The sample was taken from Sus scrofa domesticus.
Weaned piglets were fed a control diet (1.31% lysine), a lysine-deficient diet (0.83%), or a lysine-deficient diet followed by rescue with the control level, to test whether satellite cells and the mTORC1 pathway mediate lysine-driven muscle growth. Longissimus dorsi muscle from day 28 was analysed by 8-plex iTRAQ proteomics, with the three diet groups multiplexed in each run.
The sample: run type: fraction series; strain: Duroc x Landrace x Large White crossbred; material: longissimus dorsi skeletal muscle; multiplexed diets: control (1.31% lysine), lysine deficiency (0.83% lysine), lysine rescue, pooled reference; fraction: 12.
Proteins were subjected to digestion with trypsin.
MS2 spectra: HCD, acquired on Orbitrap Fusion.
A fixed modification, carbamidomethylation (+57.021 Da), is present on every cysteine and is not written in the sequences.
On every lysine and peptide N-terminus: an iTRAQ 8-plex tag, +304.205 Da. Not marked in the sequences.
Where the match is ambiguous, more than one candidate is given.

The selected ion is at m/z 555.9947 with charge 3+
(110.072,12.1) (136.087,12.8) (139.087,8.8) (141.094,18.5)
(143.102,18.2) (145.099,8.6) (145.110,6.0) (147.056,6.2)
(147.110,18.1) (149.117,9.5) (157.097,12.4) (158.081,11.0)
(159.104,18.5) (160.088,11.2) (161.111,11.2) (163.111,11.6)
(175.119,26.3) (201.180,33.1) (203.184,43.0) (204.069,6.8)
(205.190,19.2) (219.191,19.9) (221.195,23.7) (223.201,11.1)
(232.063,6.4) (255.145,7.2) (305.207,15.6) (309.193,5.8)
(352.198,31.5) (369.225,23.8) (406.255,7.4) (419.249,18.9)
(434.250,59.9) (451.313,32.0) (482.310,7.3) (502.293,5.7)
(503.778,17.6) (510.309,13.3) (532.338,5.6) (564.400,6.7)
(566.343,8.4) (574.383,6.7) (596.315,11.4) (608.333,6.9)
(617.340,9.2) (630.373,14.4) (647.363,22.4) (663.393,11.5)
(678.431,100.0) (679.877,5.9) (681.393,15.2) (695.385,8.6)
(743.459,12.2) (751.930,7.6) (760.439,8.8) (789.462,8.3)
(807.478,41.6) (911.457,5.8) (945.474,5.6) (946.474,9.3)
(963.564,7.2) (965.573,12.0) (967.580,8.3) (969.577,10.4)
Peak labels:
- y1, 451.313
- y2, 566.343
- y3, 663.393
- y6++, 510.309
- b1, 419.249
- b2, 532.338
- b3, 647.363
- b4, 760.439
- b6++, 502.293
- b8++, 608.333
Ranking: {"NLDISRPDK": "good, 90%"}
PTMs: only the fixed ones
Formula: C58[13C]14H124N20[15N]2O22
Calculated monoisotopic mass: 1664.9671 Da
Error: -2.9 ppm
Share of listed intensity explained: 13%
Bonds covered: 7 of 8
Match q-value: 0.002
Observed mass: 1664.962 Da
Stretches of unproven order: S5-R6